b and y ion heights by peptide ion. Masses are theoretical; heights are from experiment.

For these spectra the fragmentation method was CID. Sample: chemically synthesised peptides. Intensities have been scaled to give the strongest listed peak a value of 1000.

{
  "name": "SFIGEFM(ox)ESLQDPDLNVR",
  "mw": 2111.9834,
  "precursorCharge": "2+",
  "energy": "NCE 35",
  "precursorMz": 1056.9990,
  "peak_list": {"348.192": [6, "b3+"], "388.230": [83, "y3+"], "405.213": [7, "b4+"], "501.314": [175, "y4+"], "534.256": [22, "b5+"], "535.285": [6, "y9++"], "616.341": [25, "y5+"], "643.323": [4, "y11++"], "681.324": [29, "b6+"], "713.394": [1000, "y6+"], "716.840": [14, "y12++"], "790.375": [21, "y13++"], "828.360": [650, "b7+"], "828.421": [650, "y7+"], "854.896": [7, "y14++"], "883.407": [129, "y15++"], "939.949": [187, "y16++"], "956.480": [308, "y8+"], "957.402": [265, "b8+"], "1013.483": [22, "y17++"], "1044.434": [58, "b9+"], "1069.564": [114, "y9+"], "1156.596": [192, "y10+"], "1157.518": [233, "b10+"], "1285.577": [323, "b11+"], "1285.638": [323, "y11+"], "1400.604": [433, "b12+"], "1432.674": [85, "y12+"], "1497.657": [4, "b13+"], "1579.742": [77, "y13+"], "1612.684": [27, "b14+"], "1708.785": [20, "y14+"], "1725.768": [68, "b15+"], "1765.806": [25, "y15+"], "1839.811": [25, "b16+"], "1878.890": [2, "y16+"], "1938.879": [29, "b17+"]}
}

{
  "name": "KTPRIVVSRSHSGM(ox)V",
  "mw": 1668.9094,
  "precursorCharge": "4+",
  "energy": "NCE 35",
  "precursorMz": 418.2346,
  "peak_list": {"118.086": [1, "y1+"], "199.467": [2, "b5+++"], "230.150": [3, "b2+"], "242.156": [1, "b4++"], "265.122": [9, "y2+"], "292.805": [1, "y8+++"], "317.137": [1, "y6++"], "322.143": [2, "y3+"], "327.203": [1, "b3+"], "348.232": [42, "b6++"], "358.850": [3, "y10+++"], "395.187": [9, "y7++"], "396.545": [19, "y11+++"], "397.766": [11, "b7++"], "421.254": [4, "b11+++"], "448.579": [4, "y12+++"], "450.265": [17, "b12+++"], "469.272": [156, "b13+++"], "480.930": [75, "y13+++"], "488.237": [7, "y9++"], "514.612": [113, "y14+++"], "518.284": [1000, "b14+++"], "537.772": [13, "y10++"], "546.234": [2, "y5+"], "562.849": [3, "b10++"], "594.314": [2, "y11++"], "596.388": [1, "b5+"], "631.378": [10, "b11++"], "633.266": [1, "y6+"], "672.364": [1, "y12++"], "703.405": [14, "b13++"], "876.399": [1, "y8+"], "881.557": [1, "b8+"], "975.468": [1, "y9+"]}
}

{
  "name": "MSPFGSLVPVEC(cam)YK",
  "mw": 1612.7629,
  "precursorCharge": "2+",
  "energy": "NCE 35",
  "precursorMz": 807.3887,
  "peak_list": {"310.176": [5, "y2+"], "463.201": [9, "b4+"], "470.207": [31, "y3+"], "504.265": [3, "y8++"], "520.222": [22, "b5+"], "576.292": [1, "y10++"], "599.249": [30, "y4+"], "607.254": [18, "b6+"], "649.826": [3, "y11++"], "698.318": [1000, "y5+"], "698.352": [1000, "y12++"], "720.339": [109, "b7+"], "741.869": [35, "y13++"], "795.371": [680, "y6+"], "819.407": [170, "b8+"], "894.439": [250, "y7+"], "916.460": [4, "b9+"], "1007.523": [67, "y8+"], "1015.528": [23, "b10+"], "1094.555": [55, "y9+"], "1144.571": [19, "b11+"], "1151.577": [66, "y10+"], "1298.645": [10, "y11+"], "1304.601": [10, "b12+"], "1395.698": [15, "y12+"], "1467.665": [10, "b13+"], "1482.730": [1, "y13+"]}
}

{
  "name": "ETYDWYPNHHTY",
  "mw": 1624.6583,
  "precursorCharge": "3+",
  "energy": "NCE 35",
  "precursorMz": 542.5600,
  "peak_list": {"182.081": [10, "y1+"], "231.098": [2, "b2+"], "279.127": [18, "y4++"], "283.129": [3, "y2+"], "336.148": [6, "y5++"], "384.675": [135, "y6++"], "394.161": [1, "b3+"], "420.188": [1, "y3+"], "466.206": [1000, "y7++"], "509.188": [3, "b4+"], "557.247": [2, "y4+"], "559.246": [246, "y8++"], "616.760": [203, "y9++"], "671.290": [1, "y5+"], "672.276": [2, "b10++"], "695.267": [1, "b5+"], "698.291": [163, "y10++"], "748.815": [6, "y11++"], "768.342": [10, "y6+"], "858.330": [1, "b6+"], "931.406": [1, "y7+"]}
}

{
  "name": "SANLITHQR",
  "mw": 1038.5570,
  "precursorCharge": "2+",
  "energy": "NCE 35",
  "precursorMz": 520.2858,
  "peak_list": {"159.076": [18, "b2+"], "175.119": [62, "y1+"], "271.146": [7, "y4++"], "273.119": [213, "b3+"], "303.178": [108, "y2+"], "369.201": [65, "b7++"], "384.230": [42, "y6++"], "386.203": [329, "b4+"], "433.230": [29, "b8++"], "440.236": [273, "y3+"], "441.251": [416, "y7++"], "476.770": [78, "y8++"], "499.287": [131, "b5+"], "541.284": [1000, "y4+"], "600.335": [51, "b6+"], "654.368": [600, "y5+"], "737.394": [73, "b7+"], "767.452": [159, "y6+"], "865.453": [27, "b8+"], "881.495": [74, "y7+"], "952.532": [2, "y8+"]}
}

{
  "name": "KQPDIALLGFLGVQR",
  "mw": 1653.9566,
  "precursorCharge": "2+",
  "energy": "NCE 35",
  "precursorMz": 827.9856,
  "peak_list": {"257.161": [31, "b2+"], "303.178": [17, "y2+"], "354.214": [4, "b3+"], "383.727": [1, "b7++"], "402.246": [18, "y3+"], "440.269": [1, "b8++"], "445.266": [1, "y8++"], "459.267": [109, "y4+"], "469.241": [44, "b4+"], "501.808": [1, "y9++"], "537.327": [4, "y10++"], "542.313": [6, "b10++"], "572.352": [74, "y5+"], "582.325": [32, "b5+"], "627.366": [2, "b12++"], "651.382": [1, "y12++"], "653.362": [31, "b6+"], "676.900": [3, "b13++"], "699.909": [69, "y13++"], "719.420": [98, "y6+"], "763.938": [81, "y14++"], "766.446": [76, "b7+"], "776.441": [595, "y7+"], "879.530": [171, "b8+"], "889.525": [281, "y8+"], "936.551": [38, "b9+"], "1002.609": [192, "y9+"], "1073.647": [265, "y10+"], "1083.620": [33, "b10+"], "1186.731": [166, "y11+"], "1196.704": [56, "b11+"], "1253.725": [12, "b12+"], "1301.758": [23, "y12+"], "1352.794": [19, "b13+"], "1398.810": [1000, "y13+"], "1480.852": [19, "b14+"], "1526.869": [18, "y14+"]}
}